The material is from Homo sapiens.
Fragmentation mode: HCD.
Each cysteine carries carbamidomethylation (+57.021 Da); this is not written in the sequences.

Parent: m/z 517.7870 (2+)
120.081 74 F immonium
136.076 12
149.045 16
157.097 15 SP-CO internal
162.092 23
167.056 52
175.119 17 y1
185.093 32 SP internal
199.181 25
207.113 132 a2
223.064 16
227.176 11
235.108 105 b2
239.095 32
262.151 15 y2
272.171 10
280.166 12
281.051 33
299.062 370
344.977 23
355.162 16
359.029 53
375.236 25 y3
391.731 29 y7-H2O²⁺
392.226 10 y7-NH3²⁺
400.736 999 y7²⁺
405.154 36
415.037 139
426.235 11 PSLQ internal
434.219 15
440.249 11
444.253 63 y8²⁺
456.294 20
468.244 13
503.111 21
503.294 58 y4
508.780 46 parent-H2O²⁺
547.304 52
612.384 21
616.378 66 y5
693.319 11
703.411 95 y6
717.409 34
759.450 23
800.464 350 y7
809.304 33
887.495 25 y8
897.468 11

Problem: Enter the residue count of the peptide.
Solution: It contains 9 residues.

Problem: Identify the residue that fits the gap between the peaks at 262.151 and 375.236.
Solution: A difference of 113.085 is observed; it matches leucine or isoleucine (L/I), residue mass 113.084.

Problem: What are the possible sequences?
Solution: FSPSLQLSR (0.99)

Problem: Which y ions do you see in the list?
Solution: y1, y2, y3, y4, y5, y6, y7 and y8.

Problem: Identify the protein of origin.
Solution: Protocadherin alpha-12 (PCDHA12, Q9UN75), residues 772 to 780.

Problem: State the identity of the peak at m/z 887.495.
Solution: The annotation at m/z 887.495 is y8, which stands for the last 8 residues (SPSLQLSR), charge 1+.

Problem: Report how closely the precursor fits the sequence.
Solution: Calculated m/z: 517.7851; error: +3.7 ppm.